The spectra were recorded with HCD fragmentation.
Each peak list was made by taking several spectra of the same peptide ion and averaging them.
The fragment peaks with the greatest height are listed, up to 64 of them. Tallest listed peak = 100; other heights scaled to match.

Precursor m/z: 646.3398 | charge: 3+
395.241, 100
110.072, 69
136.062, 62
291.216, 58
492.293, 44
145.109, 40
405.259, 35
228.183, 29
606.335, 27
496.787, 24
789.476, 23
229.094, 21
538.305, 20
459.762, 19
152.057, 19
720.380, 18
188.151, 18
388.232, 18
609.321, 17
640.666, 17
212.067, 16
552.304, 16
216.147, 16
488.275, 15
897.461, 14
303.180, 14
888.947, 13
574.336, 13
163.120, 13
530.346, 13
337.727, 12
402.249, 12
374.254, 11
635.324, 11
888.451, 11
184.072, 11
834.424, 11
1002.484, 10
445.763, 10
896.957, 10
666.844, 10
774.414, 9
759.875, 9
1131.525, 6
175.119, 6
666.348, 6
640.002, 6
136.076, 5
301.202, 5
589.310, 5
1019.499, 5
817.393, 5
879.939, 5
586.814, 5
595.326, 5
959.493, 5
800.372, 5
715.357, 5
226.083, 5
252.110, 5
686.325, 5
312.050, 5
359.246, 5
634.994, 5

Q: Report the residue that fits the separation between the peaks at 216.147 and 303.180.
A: gap=87.033; residue=serine (S); residue mass=87.032

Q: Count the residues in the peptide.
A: Residues: 14.

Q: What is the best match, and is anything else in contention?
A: [+144.1021]-ASVK[+144.1021]DEGQNNNSNK[+144.1021]
Assignment confidence: 99%

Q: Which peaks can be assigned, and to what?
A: 145.109 [cleaved tag]; 188.151 [a1]; 216.147 [b1]; 229.094 [internal NN]; 291.216 [y1]; 303.180 [b2]; 337.727 [b4++]; 374.254 [a3]; 388.232 [y2-NH3]; 395.241 [b5++]; 402.249 [b3]; 405.259 [y2]; 459.762 [b6++]; 488.275 [b7++]; 492.293 [y3]; 552.304 [b8++]; 574.336 [internal SVK[+144.1021]D]; 589.310 [y4-NH3]; 606.335 [y4]; 609.321 [b9++]; 640.666 [precursor-NH3+++]; 666.348 [b10++]; 720.380 [y5]; 759.875 [y11-NH3++]; 789.476 [b5]; 817.393 [y6-NH3]; 834.424 [y6]; 1002.484 [y8-NH3]; 1019.499 [y8]; 1131.525 [y9-NH3]

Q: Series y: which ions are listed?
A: y1, y2, y3, y4, y5, y6 and y8.

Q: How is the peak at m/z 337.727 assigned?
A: m/z 337.727 = b4++; the first 4 residues (ASVK), charge 2+.